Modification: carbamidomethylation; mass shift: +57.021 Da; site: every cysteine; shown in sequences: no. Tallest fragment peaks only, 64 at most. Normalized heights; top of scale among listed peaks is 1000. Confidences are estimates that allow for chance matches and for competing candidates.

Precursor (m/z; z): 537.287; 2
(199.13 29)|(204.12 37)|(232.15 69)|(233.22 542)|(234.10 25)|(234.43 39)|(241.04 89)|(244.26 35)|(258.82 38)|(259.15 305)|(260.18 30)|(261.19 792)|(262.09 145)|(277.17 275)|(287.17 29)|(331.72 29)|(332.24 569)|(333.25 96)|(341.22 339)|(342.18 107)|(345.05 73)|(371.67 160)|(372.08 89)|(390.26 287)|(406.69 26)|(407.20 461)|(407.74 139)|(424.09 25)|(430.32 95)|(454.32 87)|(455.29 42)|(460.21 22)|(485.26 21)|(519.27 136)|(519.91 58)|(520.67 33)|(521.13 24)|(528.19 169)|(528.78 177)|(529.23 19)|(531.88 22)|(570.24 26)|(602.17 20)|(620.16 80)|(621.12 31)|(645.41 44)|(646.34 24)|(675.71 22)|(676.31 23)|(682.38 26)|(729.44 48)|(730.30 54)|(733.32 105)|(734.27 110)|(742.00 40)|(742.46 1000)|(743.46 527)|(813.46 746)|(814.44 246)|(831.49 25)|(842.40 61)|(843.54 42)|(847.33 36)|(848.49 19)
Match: FLAPTNPASR
Estimated confidence: almost certain
Chemical formula: C48H76N14O14; Explained intensity: 60%; Protein: Uncharacterized protein (AB1Y20_004801, A0AB34IXJ8); Position in protein: 116-125; Measured neutral mass: 1072.559 Da; Order taken from the database: F1-L2, T5-N6, A8-R10
Annotation:
- a2+, 233.22
- b2+, 261.19
- b3+, 332.24
- y3+, 333.25
- y7++, 371.67
- y8++, 407.20
- y4+, 430.32
- precursor-H2O++, 528.19
- y6+, 645.41
- y6+ M+1, 646.34
- y7+, 742.46
- y7+ M+1, 743.46
- y8+, 813.46
- y8+ M+1, 814.44

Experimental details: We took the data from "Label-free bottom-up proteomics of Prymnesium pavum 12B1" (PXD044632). The sample originates from Prymnesium parvum. Sample conditions: strain: 12B1; material: lyophilized cell pellet; extract: tryptic peptides (urea/SDS lysate). Digestion protease: trypsin. Instrument and fragmentation method: Orbitrap Fusion, CID. Fragment tolerance: 0.5 m/z.